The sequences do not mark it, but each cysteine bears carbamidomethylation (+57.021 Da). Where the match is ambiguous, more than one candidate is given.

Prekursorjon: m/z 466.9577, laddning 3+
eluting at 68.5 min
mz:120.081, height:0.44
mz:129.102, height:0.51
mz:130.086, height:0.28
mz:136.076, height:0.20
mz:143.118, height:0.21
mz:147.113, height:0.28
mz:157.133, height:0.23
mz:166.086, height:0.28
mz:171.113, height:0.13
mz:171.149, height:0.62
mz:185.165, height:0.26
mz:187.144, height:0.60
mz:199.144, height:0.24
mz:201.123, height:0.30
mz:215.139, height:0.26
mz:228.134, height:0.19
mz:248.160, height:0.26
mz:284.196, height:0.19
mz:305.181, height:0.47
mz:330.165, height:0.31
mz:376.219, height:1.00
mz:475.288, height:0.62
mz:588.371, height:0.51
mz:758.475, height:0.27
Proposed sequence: VVTLDIGLLVAGTK
Confidence: 99%
Monoisotopic mass: 1397.8494 Da; Measured neutral mass: 1397.851 Da; Order not fixed by the main ion series: T3-I6, G7-L8
What each peak is:
mz:120.081, height:0.44, ion:unknown
mz:129.102, height:0.51, ion:y1-H2O
mz:130.086, height:0.28, ion:y1-NH3
mz:136.076, height:0.20, ion:unknown
mz:143.118, height:0.21, ion:internal IG-CO
mz:147.113, height:0.28, ion:y1
mz:157.133, height:0.23, ion:unknown
mz:166.086, height:0.28, ion:unknown
mz:171.113, height:0.13, ion:internal IG
mz:171.149, height:0.62, ion:a2
mz:185.165, height:0.26, ion:unknown
mz:187.144, height:0.60, ion:internal TL-CO
mz:199.144, height:0.24, ion:b2
mz:201.123, height:0.30, ion:internal VT
mz:215.139, height:0.26, ion:internal TL
mz:228.134, height:0.19, ion:internal VAG
mz:248.160, height:0.26, ion:y2
mz:284.196, height:0.19, ion:internal IGL
mz:305.181, height:0.47, ion:y3
mz:330.165, height:0.31, ion:internal TLD
mz:376.219, height:1.00, ion:y4
mz:475.288, height:0.62, ion:y5
mz:588.371, height:0.51, ion:y6
mz:758.475, height:0.27, ion:y8

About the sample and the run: The material is from Synechococcus elongatus PCC 7942 = FACHB-805. Sample conditions: strain: PCC 7942; material: isolated thylakoid membranes; genotype: wild type; medium: BG11; treatment: growth light (40 µmol photons m-2 s-1); time: 14 days. Protease for the digest: trypsin. What were the spectra measured on? Q Exactive.